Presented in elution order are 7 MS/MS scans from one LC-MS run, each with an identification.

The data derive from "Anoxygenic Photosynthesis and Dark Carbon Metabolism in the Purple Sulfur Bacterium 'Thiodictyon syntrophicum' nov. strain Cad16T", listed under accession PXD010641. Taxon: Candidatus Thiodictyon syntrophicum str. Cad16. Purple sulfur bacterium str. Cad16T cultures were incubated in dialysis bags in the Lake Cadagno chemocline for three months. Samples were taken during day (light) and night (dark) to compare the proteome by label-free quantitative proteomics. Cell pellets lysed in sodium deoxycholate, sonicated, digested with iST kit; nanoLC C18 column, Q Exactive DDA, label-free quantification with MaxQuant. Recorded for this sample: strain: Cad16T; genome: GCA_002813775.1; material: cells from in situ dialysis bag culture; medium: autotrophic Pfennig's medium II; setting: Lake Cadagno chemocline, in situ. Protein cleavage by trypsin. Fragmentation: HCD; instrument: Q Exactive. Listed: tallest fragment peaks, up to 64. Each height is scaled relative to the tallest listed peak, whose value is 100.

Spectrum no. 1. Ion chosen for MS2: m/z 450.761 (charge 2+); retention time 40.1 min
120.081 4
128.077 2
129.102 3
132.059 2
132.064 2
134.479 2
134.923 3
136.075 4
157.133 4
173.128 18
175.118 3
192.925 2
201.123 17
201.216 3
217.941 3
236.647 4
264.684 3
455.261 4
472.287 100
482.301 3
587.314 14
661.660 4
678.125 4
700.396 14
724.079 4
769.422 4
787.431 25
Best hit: ISIDPVTR
Probability: 0.99
Lower-ranked matches: -
PTMs: none | Calculated monoisotopic mass: 899.5076 Da
Peak labels: 173.128 -> a2, 175.118 -> y1, 201.123 -> b2, 236.647 -> y4^2, 455.261 -> y4-17, 472.287 -> y4, 587.314 -> y5, 700.396 -> y6, 769.422 -> y7-18, 787.431 -> y7

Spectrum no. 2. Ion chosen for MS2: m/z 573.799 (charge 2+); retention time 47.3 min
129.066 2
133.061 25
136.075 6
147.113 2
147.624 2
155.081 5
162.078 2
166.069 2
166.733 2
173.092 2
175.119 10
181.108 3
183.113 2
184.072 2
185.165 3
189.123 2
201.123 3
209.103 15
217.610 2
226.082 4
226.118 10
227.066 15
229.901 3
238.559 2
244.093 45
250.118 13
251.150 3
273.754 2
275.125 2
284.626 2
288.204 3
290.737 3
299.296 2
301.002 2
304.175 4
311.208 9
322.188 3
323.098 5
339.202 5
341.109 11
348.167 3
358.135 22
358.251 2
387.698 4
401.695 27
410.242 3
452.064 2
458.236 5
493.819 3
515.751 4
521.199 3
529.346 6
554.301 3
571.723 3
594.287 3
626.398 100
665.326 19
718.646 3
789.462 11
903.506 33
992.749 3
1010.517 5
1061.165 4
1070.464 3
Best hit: AGDNGLLYPAR
Probability: 0.90
Lower-ranked matches: -
PTMs: none | Calculated monoisotopic mass: 1145.5829 Da
Peak labels: 129.066 -> b2, 136.075 -> imm(Y), 175.119 -> y1, 226.082 -> b3-18, 244.093 -> b3, 341.109 -> b4-17, 358.135 -> b4, 789.462 -> y7, 903.506 -> y8

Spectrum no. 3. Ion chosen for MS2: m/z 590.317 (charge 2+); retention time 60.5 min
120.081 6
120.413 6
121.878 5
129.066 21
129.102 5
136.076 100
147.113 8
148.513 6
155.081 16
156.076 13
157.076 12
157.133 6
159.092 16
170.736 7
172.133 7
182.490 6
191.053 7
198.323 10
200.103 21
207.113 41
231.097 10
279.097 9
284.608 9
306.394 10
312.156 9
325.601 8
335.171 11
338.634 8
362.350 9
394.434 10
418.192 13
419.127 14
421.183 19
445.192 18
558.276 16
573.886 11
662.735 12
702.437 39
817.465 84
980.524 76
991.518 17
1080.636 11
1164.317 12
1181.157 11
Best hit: AGAYDTDLLLK
Probability: 0.99
Lower-ranked matches: -
PTMs: none | Calculated monoisotopic mass: 1178.6183 Da
Peak labels: 129.066 -> b2, 129.102 -> y1-18, 136.076 -> imm(Y), 147.113 -> y1, 200.103 -> b3, 279.097 -> int. YD, 445.192 -> int. DTDL, 702.437 -> y6, 817.465 -> y7, 980.524 -> y8

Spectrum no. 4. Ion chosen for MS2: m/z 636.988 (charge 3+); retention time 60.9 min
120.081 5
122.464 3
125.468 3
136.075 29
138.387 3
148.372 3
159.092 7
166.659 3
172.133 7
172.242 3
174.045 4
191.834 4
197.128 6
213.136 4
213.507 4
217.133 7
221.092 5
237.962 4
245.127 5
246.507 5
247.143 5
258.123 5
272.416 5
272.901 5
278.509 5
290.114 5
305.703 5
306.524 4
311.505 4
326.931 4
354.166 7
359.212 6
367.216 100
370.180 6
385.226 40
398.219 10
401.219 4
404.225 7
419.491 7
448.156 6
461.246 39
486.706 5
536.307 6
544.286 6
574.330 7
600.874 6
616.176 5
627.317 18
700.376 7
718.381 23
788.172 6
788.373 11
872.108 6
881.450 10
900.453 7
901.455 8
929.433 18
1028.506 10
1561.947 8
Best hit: FLHVSTDEVYGSLGATGR
Probability: 0.90
Lower-ranked matches: -
PTMs: none | Calculated monoisotopic mass: 1907.9377 Da
Peak labels: 120.081 -> imm(F), 136.075 -> imm(Y), 398.219 -> b3, 404.225 -> y4, 461.246 -> y5, 574.330 -> y6, 700.376 -> y8-18, 718.381 -> y8, 881.450 -> y9, 929.433 -> b8, 1028.506 -> b9

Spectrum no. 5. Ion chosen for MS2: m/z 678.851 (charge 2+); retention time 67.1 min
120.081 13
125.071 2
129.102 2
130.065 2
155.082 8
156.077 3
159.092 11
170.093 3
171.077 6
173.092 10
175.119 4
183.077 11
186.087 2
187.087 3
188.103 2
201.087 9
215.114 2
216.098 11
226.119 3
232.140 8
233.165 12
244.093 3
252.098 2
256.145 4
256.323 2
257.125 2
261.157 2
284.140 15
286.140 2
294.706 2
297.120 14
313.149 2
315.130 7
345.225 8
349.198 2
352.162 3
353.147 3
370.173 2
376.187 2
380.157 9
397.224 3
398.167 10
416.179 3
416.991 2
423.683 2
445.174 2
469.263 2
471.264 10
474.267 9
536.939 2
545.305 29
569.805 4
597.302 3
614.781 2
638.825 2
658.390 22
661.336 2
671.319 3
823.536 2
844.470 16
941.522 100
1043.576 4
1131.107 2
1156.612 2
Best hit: EANTPWIAEIGR
Probability: 0.99
Lower-ranked matches: -
PTMs: none | Calculated monoisotopic mass: 1355.6834 Da
Peak labels: 159.092 -> imm(W), 173.092 -> a2, 175.119 -> y1, 183.077 -> b2-18, 186.087 -> int. AN, 188.103 -> int. NT-28, 201.087 -> b2, 215.114 -> y2-17, 216.098 -> int. NT, 232.140 -> y2, 256.145 -> int. PW-28, 284.140 -> int. PW, 297.120 -> b3-18, 313.149 -> int. NTP, 315.130 -> b3, 345.225 -> y3, 397.224 -> int. PWI, 398.167 -> b4-18, 416.179 -> b4, 471.264 -> y8^2, 474.267 -> y4, 545.305 -> y5, 569.805 -> y10-18^2, 597.302 -> int. PWIAE, 658.390 -> y6, 844.470 -> y7, 941.522 -> y8, 1156.612 -> y10

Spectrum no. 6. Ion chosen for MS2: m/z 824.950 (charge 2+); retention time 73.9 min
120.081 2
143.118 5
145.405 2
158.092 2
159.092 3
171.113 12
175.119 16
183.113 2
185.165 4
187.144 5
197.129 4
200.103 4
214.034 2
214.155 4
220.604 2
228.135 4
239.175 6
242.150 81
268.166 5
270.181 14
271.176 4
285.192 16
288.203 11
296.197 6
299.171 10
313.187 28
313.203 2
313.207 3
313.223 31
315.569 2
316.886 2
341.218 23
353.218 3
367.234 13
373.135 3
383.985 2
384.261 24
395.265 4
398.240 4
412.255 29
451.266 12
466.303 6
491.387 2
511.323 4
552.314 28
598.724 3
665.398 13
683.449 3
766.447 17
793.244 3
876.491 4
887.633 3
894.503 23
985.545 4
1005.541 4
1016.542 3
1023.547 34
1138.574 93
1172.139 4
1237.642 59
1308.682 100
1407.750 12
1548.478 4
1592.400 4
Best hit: AGLVAVDEQTITYLR
Probability: 0.99
Lower-ranked matches: -
PTMs: none | Calculated monoisotopic mass: 1647.8832 Da
Peak labels: 143.118 -> int. GL-28, 158.092 -> y1-17, 171.113 -> int. GL, 175.119 -> y1, 214.155 -> a3, 242.150 -> b3, 270.181 -> int. GLV, 271.176 -> y2-17, 288.203 -> y2, 313.223 -> a4, 341.218 -> b4, 373.135 -> int. DEQ, 384.261 -> a5, 412.255 -> b5, 451.266 -> y3, 511.323 -> b6, 552.314 -> y4, 665.398 -> y5, 766.447 -> y6, 876.491 -> y7-18, 894.503 -> y7, 1005.541 -> y8-18, 1023.547 -> y8, 1138.574 -> y9, 1237.642 -> y10, 1308.682 -> y11, 1407.750 -> y12

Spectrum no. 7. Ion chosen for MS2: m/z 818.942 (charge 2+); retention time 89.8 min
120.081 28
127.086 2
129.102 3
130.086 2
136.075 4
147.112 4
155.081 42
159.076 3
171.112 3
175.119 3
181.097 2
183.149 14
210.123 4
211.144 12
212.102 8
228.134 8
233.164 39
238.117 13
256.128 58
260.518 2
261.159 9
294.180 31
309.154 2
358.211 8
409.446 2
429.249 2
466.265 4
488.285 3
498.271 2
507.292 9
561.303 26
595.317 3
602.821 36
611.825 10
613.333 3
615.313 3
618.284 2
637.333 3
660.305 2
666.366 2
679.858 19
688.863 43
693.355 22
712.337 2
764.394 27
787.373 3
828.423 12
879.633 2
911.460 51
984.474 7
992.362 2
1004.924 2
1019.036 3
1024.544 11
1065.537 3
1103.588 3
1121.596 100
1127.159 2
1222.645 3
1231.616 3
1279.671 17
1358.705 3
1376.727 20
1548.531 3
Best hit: FLPGTPLFAGENVFK
Probability: 0.99
Lower-ranked matches: -
PTMs: none | Calculated monoisotopic mass: 1635.8661 Da
Peak labels: 120.081 -> imm(F), 127.086 -> int. PG-28, 129.102 -> y1-18, 130.086 -> y1-17, 147.112 -> y1, 155.081 -> int. PG, 159.076 -> int. GT, 183.149 -> int. LP-28, 211.144 -> int. LP, 233.164 -> a2, 238.117 -> int. PGT-18, 256.128 -> int. PGT, 261.159 -> b2, 294.180 -> y2, 358.211 -> b3, 429.249 -> int. PLFA, 466.265 -> int. PGTPL, 498.271 -> b5-18, 507.292 -> y4, 561.303 -> y10^2, 595.317 -> b6-18, 602.821 -> y11-18^2, 611.825 -> y11^2, 613.333 -> b6, 615.313 -> int. PLFAGE, 679.858 -> y13-18^2, 688.863 -> y13^2, 693.355 -> y6, 764.394 -> y7, 911.460 -> y8, 1024.544 -> y9, 1103.588 -> y10-18, 1121.596 -> y10, 1222.645 -> y11, 1279.671 -> y12, 1358.705 -> y13-18, 1376.727 -> y13